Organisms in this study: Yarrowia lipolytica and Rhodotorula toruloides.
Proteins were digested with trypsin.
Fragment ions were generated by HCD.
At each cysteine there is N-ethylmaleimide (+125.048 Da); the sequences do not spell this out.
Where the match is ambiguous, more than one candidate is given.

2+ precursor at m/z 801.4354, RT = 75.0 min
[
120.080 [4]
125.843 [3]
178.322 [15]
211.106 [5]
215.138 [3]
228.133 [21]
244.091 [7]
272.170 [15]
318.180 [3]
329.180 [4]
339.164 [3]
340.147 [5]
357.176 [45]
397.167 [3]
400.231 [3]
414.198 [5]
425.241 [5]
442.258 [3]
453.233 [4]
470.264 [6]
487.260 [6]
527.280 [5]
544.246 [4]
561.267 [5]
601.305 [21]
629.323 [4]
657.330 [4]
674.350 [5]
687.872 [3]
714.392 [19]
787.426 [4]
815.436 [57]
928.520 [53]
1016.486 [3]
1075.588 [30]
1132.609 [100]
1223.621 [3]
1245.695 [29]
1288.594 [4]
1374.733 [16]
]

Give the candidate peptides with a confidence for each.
{"INELGFLTINSQPR": "99%"}

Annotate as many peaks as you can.
272.170  y2
400.231  y3
487.260  y4
601.305  y5
714.392  y6
815.436  y7
928.520  y8
1075.588  y9
1132.609  y10
1245.695  y11
1374.733  y12
687.872  y12²⁺
228.133  b2
357.176  b3
470.264  b4
527.280  b5
674.350  b6
787.426  b7
211.106  b2-NH3
339.164  b3-H2O
340.147  b3-NH3
453.233  b4-NH3
657.330  b6-NH3
329.180  a3
215.138  internal LT
244.091  internal NE
318.180  internal LGF
414.198  internal NELG
120.080  immonium F

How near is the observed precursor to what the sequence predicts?
The m/z should be 801.4359 in theory, so the error is -0.7 ppm.

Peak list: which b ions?
b2, b3, b4, b5, b6 and b7.

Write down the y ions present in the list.
y2, y3, y4, y5, y6, y7, y8, y9, y10, y11 and y12.

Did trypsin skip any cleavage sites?
No site was missed.